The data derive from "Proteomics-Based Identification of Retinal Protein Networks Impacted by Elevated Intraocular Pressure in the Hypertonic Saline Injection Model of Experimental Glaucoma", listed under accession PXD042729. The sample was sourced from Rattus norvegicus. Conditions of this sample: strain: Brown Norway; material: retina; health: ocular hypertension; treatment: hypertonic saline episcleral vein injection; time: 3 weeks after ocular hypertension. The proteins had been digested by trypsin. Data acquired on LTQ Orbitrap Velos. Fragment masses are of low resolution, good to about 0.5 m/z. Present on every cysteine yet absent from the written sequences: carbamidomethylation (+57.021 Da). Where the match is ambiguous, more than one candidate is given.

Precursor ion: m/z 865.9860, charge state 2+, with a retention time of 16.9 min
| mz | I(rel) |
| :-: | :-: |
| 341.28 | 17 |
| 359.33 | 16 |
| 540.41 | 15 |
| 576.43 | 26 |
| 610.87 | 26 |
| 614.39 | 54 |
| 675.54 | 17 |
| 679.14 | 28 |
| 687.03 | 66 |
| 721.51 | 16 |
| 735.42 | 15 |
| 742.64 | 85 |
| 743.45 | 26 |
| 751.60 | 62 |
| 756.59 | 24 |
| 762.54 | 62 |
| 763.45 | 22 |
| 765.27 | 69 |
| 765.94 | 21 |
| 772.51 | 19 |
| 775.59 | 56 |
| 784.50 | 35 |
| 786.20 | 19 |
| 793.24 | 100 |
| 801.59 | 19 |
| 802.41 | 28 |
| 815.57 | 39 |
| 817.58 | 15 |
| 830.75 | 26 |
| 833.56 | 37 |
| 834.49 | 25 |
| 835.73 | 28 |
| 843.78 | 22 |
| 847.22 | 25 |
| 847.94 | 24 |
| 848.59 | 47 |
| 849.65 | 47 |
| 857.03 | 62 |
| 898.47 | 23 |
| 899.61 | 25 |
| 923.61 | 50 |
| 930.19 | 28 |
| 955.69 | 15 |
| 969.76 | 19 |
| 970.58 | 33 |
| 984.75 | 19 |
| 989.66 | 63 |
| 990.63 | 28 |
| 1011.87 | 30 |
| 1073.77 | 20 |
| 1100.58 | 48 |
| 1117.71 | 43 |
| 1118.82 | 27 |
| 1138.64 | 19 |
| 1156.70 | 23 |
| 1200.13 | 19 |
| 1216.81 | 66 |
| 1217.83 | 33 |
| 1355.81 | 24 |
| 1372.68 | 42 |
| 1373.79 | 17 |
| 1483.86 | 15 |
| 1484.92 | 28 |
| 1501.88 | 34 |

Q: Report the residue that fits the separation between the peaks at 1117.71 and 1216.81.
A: A difference of 99.10 is observed; it matches valine (V), residue mass 99.07.

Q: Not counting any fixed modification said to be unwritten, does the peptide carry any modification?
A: No modifications to list.

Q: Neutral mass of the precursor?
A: It is 1729.957 Da, since (m/z − 1.00728) × 2 gives that value.

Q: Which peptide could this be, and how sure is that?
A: TKEGVVQGVASVAEKTK
Confidence: 0.99
Also possible: -

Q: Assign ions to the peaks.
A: 576.43 -> y5, 675.54 -> y6, 762.54 -> y7, 833.56 -> y8, 989.66 -> y10, 1117.71 -> y11, 1216.81 -> y12, 1372.68 -> y14, 687.03 -> y14^2, 1501.88 -> y15, 751.60 -> y15^2, 815.57 -> y16^2, 614.39 -> b6, 898.47 -> b9, 969.76 -> b10, 1355.81 -> b14, 1483.86 -> b15, 793.24 -> b16^2, 1484.92 -> y15-17, 341.28 -> b3-18, 1138.64 -> b12-17, 359.33 -> b3 or y3-17, 857.03 -> parent-18^2, 763.45 -> y7 iso1, 834.49 -> y8 iso1, 990.63 -> y10 iso1, 1118.82 -> y11 iso1, 1217.83 -> y12 iso1, 1373.79 -> y14 iso1

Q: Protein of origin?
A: Beta-synuclein (Sncb, Q63754), residues 44 to 60.

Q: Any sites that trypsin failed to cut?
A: It contains 2, located after K2 and K15.

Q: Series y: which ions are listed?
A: y5, y6, y7, y8, y10, y11, y12, y14, y15 and y16.